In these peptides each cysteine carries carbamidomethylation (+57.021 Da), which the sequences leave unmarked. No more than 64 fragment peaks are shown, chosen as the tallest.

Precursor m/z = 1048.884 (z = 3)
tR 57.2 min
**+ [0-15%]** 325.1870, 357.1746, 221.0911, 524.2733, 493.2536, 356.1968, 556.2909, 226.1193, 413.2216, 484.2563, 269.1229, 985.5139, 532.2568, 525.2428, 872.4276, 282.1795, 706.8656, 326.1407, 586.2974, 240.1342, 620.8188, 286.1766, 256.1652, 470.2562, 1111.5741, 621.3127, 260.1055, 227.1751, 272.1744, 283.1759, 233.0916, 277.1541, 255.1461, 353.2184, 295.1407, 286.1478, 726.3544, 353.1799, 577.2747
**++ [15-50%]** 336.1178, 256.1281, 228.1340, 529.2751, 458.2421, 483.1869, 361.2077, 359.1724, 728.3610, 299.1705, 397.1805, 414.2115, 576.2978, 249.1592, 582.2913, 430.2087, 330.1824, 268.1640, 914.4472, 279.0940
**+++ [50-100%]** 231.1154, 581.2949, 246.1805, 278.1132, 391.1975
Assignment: MVVGAAGGTQITTATALAIIYNLWFGYDVK (0.90)
Formula: C146H226N34O41S
Monoisotopic mass: 3143.6365 Da
Taxon: Homo sapiens
Observed mass: 3143.630 Da
Labelled peaks:
y2: 246.1805
y3: 361.2077
y4: 524.2733
y5: 581.2949
y6: 728.3610
y7: 914.4472
b2: 231.1154
b3: 330.1824
b5: 458.2421
b6: 529.2751
b7: 586.2974
b10: 872.4276
b11: 985.5139
b9-H2O: 726.3544
int. VGA: 228.1340
int. VVG: 256.1652
int. TAL-H2O: 268.1640
int. TAL: 286.1766
int. VGAA: 299.1705
int. GYD: 336.1178
int. IYN: 391.1975
int. NLW: 414.2115
int. FGYD: 483.1869
int. YNLW: 577.2747

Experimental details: Organism(s): Homo sapiens. The proteins underwent trypsin digestion. Fragment ions were generated by HCD.